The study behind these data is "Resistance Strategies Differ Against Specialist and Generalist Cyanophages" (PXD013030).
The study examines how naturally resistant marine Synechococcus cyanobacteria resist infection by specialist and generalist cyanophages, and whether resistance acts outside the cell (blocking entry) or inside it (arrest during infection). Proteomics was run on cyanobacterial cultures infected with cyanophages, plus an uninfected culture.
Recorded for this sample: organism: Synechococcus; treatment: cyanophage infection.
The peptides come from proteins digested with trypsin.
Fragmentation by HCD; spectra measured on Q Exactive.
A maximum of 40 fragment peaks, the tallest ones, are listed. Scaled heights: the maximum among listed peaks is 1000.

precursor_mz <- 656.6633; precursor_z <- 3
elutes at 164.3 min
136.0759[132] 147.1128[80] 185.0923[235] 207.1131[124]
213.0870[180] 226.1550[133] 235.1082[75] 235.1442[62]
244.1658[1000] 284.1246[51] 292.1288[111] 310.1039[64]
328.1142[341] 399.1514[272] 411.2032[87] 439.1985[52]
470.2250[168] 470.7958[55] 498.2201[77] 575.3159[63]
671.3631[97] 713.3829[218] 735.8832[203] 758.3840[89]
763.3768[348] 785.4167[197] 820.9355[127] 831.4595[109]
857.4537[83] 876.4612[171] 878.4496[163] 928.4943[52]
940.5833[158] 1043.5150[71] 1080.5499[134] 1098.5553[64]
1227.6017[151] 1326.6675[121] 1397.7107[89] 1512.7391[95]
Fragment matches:
147.1128  y1
244.1658  y2
713.3829  y7
671.3631  y12(2+)
735.8832  y13(2+)
785.4167  y14(2+)
820.9355  y15(2+)
878.4496  y16(2+)
213.0870  b2
328.1142  b3
399.1514  b4
498.2201  b5
226.1550  y2-18
310.1039  b3-18
185.0923  a2
470.2250  a5
284.1246  internal PDA
Plausible peptides:
1. DPDAVELRPFDPSGLDPK (fairly high)
Mods: none
Molecular formula: C87H134N22O30
Precursor error: +2.3 ppm
Explained intensity: 59%
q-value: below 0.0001
Stretches of unproven order: D1-P2, L7-D11, P12-D16